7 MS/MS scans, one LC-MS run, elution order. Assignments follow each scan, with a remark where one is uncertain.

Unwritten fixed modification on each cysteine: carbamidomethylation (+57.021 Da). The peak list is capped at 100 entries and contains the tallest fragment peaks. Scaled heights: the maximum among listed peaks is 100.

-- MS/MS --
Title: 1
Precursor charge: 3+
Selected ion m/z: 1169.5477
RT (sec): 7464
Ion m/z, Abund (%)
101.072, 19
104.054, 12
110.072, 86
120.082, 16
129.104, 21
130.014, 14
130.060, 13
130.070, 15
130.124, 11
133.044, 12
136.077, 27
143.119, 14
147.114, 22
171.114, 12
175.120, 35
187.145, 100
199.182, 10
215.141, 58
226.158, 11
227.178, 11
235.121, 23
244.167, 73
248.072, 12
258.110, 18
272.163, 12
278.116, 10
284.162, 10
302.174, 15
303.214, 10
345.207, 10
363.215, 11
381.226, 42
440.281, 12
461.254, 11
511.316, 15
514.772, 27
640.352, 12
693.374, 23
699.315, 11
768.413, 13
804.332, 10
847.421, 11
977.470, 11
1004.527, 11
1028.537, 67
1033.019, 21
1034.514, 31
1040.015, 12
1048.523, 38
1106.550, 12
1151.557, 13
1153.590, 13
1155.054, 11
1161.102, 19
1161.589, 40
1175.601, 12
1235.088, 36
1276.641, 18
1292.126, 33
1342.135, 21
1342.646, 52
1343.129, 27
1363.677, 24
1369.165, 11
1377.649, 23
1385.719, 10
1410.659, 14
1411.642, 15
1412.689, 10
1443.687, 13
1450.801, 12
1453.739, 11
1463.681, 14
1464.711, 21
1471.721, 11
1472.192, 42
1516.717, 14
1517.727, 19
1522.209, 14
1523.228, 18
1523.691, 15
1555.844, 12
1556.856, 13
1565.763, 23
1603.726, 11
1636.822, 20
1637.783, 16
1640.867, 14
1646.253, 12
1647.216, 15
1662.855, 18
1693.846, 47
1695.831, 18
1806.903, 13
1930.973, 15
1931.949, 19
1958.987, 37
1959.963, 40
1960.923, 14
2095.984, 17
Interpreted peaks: 175.120 (y1), 303.214 (y2), 440.281 (y3), 511.316 (y4), 640.352 (y5), 768.413 (y6), 1028.537 (y8), 514.772 (y8^2), 1175.601 (y9), 1276.641 (y10), 1363.677 (y11), 1464.711 (y12), 1565.763 (y13), 1636.822 (y14), 1693.846 (y15), 847.421 (y15^2), 1806.903 (y16), 1155.054 (y21^2), 1235.088 (y22^2), 1342.135 (y24^2), 1377.649 (y25^2), 1522.209 (y28^2), 215.141 (b2), 302.174 (b3), 1369.165 (y25-NH3^2), 284.162 (b3-H2O), 804.332 (b8-H2O), 187.145 (a2), 258.110 (int. GAE), 101.072 (immonium Q), 104.054 (immonium M), 110.072 (immonium H), 120.082 (immonium F), 133.044 (immonium C(cam)), 136.077 (immonium Y), 1342.646 (y24^2 M+1)
Proposed sequence: TLSCTGMATICNMGAEIGATTSTFPYQEAHKR via the M+2 peak (0.99)
Formula: C146H234N42O50S4; Organism: Candida albicans

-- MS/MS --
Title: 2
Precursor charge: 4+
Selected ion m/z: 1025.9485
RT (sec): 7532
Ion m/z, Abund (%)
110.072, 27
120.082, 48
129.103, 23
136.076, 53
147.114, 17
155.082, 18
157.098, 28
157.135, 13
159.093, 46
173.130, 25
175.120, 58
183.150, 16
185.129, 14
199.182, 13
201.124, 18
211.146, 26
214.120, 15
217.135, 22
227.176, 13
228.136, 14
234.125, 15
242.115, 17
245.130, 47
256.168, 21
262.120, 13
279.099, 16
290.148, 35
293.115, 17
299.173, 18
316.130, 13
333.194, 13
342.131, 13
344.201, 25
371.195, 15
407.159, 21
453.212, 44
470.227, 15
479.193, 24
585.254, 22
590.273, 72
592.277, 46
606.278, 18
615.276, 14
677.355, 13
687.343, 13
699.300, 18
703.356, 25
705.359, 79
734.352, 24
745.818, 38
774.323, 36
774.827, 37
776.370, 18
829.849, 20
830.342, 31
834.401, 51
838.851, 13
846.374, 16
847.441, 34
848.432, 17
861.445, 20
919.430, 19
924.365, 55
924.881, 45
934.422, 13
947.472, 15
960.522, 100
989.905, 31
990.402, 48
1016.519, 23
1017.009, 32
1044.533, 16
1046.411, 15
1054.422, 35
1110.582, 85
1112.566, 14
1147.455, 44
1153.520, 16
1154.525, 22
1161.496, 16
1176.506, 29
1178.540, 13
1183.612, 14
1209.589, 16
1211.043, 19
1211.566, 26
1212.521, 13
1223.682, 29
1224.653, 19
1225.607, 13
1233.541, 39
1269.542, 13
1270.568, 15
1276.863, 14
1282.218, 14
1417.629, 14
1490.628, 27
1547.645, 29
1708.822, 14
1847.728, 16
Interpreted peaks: 175.120 (y1), 290.148 (y2), 453.212 (y3), 590.273 (y4), 703.356 (y5), 919.430 (y7), 1176.506 (y9), 1233.541 (y10), 1490.628 (y12), 745.818 (y12^2), 1547.645 (y13), 774.323 (y13^2), 989.905 (y17^2), 1054.422 (y18^2), 1147.455 (y19^2), 1282.218 (y33^3), 157.098 (b2), 256.168 (b3), 734.352 (b7), 847.441 (b8), 960.522 (b9), 829.849 (y14-NH3^2), 1183.612 (b12-H2O), 129.103 (a2), 155.082 (int. PG), 183.150 (int. LP-CO), 199.182 (int. IL-CO), 211.146 (int. LP), 227.176 (int. IL), 242.115 (int. PGS), 279.099 (int. YD), 316.130 (int. WE), 342.131 (int. PED), 470.227 (int. PGSVE), 479.193 (int. PEDH), 585.254 (int. PGSVED), 592.277 (int. PEDHI), 705.359 (int. PEDHIL), 110.072 (immonium H), 120.082 (immonium F), 136.076 (immonium Y), 159.093 (immonium W), 774.827 (y13^2 M+1), 990.402 (y17^2 M+1)
Proposed sequence: VGVPEDHILPGSVEDN(+0.98)FWEMGDQGPCGPCSEIHYDR via the M+1 peak (0.70); VGVPEDHILPGSVEDNFWEMGDQGPCGPCSEIHYDR via the M+2 peak (0.15)
Organism: Candida albicans

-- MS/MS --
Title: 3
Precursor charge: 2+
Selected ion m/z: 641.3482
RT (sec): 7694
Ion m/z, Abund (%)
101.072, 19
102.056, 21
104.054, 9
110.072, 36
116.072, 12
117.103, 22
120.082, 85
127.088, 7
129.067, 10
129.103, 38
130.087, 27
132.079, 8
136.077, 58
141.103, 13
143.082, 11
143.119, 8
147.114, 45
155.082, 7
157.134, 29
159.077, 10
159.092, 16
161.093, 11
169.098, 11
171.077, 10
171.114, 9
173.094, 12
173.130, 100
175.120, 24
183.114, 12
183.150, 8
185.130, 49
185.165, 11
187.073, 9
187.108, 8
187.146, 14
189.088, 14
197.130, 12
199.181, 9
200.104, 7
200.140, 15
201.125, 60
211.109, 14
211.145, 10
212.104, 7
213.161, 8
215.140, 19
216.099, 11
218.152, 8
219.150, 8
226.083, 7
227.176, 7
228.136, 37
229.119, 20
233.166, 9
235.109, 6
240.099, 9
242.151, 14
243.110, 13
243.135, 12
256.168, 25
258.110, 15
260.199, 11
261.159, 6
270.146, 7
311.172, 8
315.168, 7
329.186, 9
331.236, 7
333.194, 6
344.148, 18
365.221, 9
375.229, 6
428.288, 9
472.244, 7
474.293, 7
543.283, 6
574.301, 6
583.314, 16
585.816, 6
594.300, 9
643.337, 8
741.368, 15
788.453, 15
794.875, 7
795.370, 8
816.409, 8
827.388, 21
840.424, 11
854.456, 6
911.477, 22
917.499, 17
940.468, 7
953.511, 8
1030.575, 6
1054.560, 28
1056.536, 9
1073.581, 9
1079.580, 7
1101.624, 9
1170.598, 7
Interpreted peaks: 147.114 (y1), 260.199 (y2), 331.236 (y3), 840.424 (y7), 953.511 (y8), 1054.560 (y9), 228.136 (b2), 329.186 (b3), 129.103 (y1-H2O), 130.087 (y1-NH3), 211.109 (b2-NH3), 311.172 (b3-H2O), 200.140 (a2), 101.072 (immonium Q), 102.056 (immonium E), 110.072 (immonium H)
Proposed sequence: VQTLEQHDALK (0.99)
Formula: C55H92N16O19; Organism: Candida albicans

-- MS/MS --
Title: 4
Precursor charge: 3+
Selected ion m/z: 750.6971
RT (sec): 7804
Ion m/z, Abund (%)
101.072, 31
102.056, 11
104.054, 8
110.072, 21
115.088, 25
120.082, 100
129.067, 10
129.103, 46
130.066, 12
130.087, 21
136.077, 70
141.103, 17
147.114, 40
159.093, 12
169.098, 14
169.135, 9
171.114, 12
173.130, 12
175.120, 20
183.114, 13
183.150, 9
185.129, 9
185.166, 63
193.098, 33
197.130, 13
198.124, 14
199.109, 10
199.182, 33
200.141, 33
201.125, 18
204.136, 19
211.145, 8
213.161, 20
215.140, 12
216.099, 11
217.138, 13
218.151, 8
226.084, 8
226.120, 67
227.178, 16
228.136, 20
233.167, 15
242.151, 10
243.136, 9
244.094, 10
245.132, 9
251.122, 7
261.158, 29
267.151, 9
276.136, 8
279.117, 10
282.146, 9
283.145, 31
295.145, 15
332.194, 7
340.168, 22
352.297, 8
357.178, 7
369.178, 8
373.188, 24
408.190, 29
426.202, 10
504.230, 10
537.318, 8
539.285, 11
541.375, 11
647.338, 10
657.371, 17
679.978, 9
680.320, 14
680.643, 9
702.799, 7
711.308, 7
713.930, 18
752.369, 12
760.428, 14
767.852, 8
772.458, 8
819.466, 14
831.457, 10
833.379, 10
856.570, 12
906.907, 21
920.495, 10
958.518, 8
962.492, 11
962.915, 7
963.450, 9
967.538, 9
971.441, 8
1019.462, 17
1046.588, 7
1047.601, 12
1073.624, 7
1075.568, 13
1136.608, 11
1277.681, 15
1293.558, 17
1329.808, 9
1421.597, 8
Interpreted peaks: 147.114 (y1), 204.136 (y2), 261.158 (y3), 1293.558 (y13), 1421.597 (y14), 711.308 (y14^2), 767.852 (y15^2), 833.379 (y16^2), 906.907 (y17^2), 1019.462 (y19^2), 679.978 (y19^3), 213.161 (b2), 129.103 (y1-H2O), 130.087 (y1-NH3), 702.799 (y14-NH3^2), 185.166 (a2), 216.099 (int. GTG), 373.188 (int. PQF), 504.230 (int. PQFM), 101.072 (immonium Q), 104.054 (immonium M), 120.082 (immonium F)
Proposed sequence: VIPQFMLQGGDFTNFNGTGGK with a sodium ion in place of a proton (+21.982 Da) (unlocalised) (0.40)

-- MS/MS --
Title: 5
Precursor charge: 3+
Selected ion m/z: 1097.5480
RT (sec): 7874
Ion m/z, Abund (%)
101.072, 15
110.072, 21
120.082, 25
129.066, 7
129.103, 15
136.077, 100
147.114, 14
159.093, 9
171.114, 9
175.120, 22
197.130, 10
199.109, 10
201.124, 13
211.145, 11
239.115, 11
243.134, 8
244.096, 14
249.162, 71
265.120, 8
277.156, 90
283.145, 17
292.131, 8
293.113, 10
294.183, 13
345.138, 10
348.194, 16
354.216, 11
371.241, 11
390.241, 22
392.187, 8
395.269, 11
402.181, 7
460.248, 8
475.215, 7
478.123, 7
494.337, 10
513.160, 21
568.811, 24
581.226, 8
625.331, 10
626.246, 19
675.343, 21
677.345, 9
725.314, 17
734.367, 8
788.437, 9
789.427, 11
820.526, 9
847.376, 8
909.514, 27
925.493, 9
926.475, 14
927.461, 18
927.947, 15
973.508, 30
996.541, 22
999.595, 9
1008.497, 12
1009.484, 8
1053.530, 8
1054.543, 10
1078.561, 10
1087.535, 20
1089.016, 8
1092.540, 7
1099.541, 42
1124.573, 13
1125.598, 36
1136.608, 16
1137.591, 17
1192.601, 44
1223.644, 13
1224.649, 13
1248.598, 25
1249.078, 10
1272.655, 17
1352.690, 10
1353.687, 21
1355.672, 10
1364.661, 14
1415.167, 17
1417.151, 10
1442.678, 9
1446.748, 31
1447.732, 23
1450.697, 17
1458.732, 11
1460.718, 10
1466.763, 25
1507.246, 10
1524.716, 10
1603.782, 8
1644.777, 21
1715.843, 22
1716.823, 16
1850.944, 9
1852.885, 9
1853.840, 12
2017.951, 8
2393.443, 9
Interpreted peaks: 175.120 (y1), 371.241 (y3), 909.514 (y8), 996.541 (y9), 1125.598 (y10), 1272.655 (y11), 1458.732 (y12), 1644.777 (y14), 1715.843 (y15), 1852.885 (y16), 1008.497 (y17^2), 1087.535 (y19^2), 1192.601 (y21^2), 1364.661 (y24^2), 1415.167 (y25^2), 1450.697 (y26^2), 1507.246 (y27^2), 277.156 (b2), 390.241 (b3), 2017.951 (b18), 1009.484 (b18^2), 354.216 (y3-NH3), 1355.672 (y24-H2O^2), 249.162 (a2), 129.066 (int. AG), 197.130 (int. PV), 201.124 (int. IS), 211.145 (int. PI), 101.072 (immonium Q), 110.072 (immonium H), 120.082 (immonium F), 136.077 (immonium Y), 159.093 (immonium W)
Proposed sequence: YLIATSEQPISAYHAGEWFESPAEQLPVR via the M+1 peak (0.99)
Formula: C151H221N37O46; Organism: Candida albicans

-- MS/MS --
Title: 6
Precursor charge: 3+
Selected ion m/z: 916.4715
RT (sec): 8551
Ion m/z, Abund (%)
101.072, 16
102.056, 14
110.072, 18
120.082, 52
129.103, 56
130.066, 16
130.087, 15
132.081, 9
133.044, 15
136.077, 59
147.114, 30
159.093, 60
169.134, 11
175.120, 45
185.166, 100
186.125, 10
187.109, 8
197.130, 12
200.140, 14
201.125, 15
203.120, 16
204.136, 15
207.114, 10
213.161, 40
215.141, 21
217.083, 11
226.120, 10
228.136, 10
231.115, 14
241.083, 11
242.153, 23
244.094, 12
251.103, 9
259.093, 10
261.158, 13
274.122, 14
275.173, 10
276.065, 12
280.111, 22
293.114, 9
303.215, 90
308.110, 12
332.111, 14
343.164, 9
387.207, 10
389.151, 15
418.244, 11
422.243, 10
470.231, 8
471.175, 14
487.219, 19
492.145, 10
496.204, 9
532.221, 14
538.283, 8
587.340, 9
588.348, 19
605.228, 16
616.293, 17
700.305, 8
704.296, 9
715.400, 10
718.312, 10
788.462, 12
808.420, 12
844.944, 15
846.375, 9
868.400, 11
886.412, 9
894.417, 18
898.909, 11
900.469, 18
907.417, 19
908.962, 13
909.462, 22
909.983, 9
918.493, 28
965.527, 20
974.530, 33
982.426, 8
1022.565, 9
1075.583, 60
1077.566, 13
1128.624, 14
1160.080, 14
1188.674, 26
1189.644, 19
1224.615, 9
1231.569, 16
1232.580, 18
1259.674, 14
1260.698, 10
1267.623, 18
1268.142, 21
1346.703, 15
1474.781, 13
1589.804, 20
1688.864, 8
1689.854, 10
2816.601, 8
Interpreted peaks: 175.120 (y1), 303.215 (y2), 418.244 (y3), 588.348 (y5), 788.462 (y7), 974.530 (y9), 1075.583 (y10), 538.283 (y10^2), 1188.674 (y11), 1259.674 (y12), 1346.703 (y13), 1474.781 (y14), 1589.804 (y15), 1688.864 (y16), 844.944 (y16^2), 908.962 (y17^2), 965.527 (y18^2), 1267.623 (y23^2), 213.161 (b2), 704.296 (b6), 900.469 (y8-NH3), 185.166 (a2), 332.111 (int. SED), 343.164 (int. QVD), 387.207 (int. CLL), 389.151 (int. DCL), 101.072 (immonium Q), 102.056 (immonium E), 133.044 (immonium C(cam)), 909.462 (y17^2 M+1), 1689.854 (y16 M+1)
Proposed sequence: IVSEDCLLQVDQSAITGESLAVDKR via the M+1 peak (0.55); IVSEDCLLQ(+0.98)VDQSAITGESLAVDKR (0.30)

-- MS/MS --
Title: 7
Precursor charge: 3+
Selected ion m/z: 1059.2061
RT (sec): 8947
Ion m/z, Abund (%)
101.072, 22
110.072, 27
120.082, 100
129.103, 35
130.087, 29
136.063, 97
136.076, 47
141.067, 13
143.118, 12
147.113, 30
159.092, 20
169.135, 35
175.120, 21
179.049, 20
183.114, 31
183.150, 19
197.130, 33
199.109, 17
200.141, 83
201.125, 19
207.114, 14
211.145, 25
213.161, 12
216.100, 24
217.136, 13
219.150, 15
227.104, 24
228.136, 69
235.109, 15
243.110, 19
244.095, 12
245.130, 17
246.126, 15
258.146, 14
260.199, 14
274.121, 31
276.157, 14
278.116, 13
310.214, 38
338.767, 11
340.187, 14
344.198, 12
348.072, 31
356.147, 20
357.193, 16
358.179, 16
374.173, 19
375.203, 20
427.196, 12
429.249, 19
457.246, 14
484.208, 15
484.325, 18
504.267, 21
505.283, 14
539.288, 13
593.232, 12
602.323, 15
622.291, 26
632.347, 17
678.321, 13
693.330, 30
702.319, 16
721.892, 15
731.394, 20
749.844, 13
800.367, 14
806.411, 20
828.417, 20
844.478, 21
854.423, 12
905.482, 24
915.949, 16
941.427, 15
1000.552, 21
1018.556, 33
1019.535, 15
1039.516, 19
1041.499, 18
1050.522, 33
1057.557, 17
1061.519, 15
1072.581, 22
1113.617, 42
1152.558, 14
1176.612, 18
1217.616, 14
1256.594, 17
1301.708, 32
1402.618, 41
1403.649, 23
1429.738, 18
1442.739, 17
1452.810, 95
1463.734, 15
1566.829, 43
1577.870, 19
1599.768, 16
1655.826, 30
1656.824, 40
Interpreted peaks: 147.113 (y1), 622.291 (y5), 693.330 (y6), 806.411 (y7), 905.482 (y8), 1018.556 (y9), 1176.612 (y11), 216.100 (b3), 702.319 (b13^2), 1599.768 (b15), 800.367 (b15^2), 129.103 (y1-H2O), 130.087 (y1-NH3), 1000.552 (y9-H2O), 1072.581 (y10-NH3), 101.072 (immonium Q), 110.072 (immonium H), 136.076 (immonium Y)
Proposed sequence: SGASN(+0.98)TYDEHVLQPVLVSTSAIVLASECVK (0.45); SGASNTYDEHVLQPVLVSTSAIVLASECVK via the M+1 peak (0.20); SGASNTYDEHVLQ(+0.98)PVLVSTSAIVLASECVK (0.05)

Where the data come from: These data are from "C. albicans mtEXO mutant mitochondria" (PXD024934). Taxon: Candida albicans. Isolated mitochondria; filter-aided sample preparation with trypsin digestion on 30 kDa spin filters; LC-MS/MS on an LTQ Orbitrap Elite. Conditions of this sample: material: isolated mitochondria; extract: FASP trypsin digest. The digest was prepared with trypsin. The peptide ions were fragmented by HCD; the mass spectrometer was LTQ Orbitrap Elite.